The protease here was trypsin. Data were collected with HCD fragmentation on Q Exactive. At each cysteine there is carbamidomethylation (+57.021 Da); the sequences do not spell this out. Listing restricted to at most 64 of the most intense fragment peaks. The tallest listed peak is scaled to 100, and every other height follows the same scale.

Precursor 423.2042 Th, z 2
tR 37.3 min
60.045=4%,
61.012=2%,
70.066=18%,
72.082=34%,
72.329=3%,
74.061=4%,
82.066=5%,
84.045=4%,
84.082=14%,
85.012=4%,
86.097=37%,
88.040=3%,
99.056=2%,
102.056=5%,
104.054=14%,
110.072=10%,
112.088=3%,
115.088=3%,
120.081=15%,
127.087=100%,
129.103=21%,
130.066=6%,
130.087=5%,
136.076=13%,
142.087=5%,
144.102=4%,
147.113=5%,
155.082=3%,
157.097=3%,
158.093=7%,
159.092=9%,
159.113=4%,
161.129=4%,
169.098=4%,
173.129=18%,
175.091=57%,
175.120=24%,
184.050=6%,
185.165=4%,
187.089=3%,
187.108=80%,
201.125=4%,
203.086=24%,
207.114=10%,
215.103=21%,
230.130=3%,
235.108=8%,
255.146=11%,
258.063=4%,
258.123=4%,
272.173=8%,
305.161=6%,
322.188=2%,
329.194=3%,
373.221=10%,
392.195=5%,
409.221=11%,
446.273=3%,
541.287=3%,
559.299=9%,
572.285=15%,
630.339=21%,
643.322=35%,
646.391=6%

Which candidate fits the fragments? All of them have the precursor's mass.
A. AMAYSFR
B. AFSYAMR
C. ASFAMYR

AMAYSFR, listed as A. Matched b and y fragment ions: 6 for A, 1 for B and 1 for C.

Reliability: confident, 99%
Labelled peaks:
60.045 → imm. S
104.054 → imm. M
112.088 → imm. R-NH3
120.081 → imm. F
136.076 → imm. Y
158.093 → y1-NH3
175.091 → a2
175.120 → y1
203.086 → b2
305.161 → y2-NH3
322.188 → y2
392.195 → y3-NH3
409.221 → y3
572.285 → y4
643.322 → y5